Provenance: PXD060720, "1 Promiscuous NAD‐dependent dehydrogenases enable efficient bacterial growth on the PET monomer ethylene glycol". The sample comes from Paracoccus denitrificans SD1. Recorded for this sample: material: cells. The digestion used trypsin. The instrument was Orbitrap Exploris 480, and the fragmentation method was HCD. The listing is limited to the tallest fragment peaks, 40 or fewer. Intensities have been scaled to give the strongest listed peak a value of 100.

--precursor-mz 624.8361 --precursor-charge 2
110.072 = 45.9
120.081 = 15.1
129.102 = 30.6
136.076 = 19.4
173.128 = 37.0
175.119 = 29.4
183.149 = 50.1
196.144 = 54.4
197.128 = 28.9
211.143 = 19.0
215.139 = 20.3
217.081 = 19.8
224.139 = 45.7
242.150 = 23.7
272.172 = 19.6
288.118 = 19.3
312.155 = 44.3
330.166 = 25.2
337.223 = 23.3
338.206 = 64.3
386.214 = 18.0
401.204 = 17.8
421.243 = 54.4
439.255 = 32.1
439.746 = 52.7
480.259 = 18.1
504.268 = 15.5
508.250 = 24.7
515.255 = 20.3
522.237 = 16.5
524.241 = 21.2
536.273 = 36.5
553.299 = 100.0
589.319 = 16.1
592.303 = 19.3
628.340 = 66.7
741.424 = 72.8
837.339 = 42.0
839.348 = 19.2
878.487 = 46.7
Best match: AGLEHLLENPR [0.99]
Monoisotopic mass: 1247.6622 Da
Precursor mass error: -3.7 ppm
Share of listed intensity explained: 38%
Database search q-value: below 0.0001
Protein match: Bifunctional NAD(P)H-hydrate repair enzyme (nnrD, A1BAI0)
Protein positions: 305-315
Peak assignments: immonium H = 110.07, y1 = 175.12, b3-18 = 224.14, b3 = 242.15, y2 = 272.17, y3 = 386.21, y7^2 = 439.75, a5 = 480.26, y8^2 = 504.27, b5 = 508.25, y4 = 515.26, y10^2 = 589.32, y5 = 628.34, y6 = 741.42, y7 = 878.49